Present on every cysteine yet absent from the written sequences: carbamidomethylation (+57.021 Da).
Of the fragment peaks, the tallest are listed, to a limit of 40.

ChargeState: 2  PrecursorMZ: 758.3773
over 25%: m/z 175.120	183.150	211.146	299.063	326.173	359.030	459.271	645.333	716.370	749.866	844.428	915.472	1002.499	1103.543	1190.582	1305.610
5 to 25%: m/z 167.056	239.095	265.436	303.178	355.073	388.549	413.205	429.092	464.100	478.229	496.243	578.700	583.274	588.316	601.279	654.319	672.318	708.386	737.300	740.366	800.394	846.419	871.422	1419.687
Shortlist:
1. PLDSTSAQAGEGVQR, 99%
Formula: C61H102N20O25; Calculated monoisotopic mass: 1514.7325 Da; Precursor error: +5.0 ppm; From protein: Docking protein 1 (DOK1, Q99704); Protein's organism: Homo sapiens; Neutral mass: 1514.740 Da
Annotation:
y1: 175.120
y2: 303.178
y4: 459.271
y5: 588.316
y6: 645.333
y7: 716.370
y8: 844.428
y9: 915.472
y10: 1002.499
y11: 1103.543
y12: 1190.582
y13: 1305.610
b2: 211.146
b3: 326.173
b4: 413.205
b6: 601.279
b7: 672.318
b8: 800.394
b9: 871.422
b5-H2O: 496.243
b6-H2O: 583.274
b7-H2O: 654.319
a2: 183.150
precursor-NH3++: 749.866

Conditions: Sampled organism(s): Homo sapiens. The peptide ions were fragmented by HCD.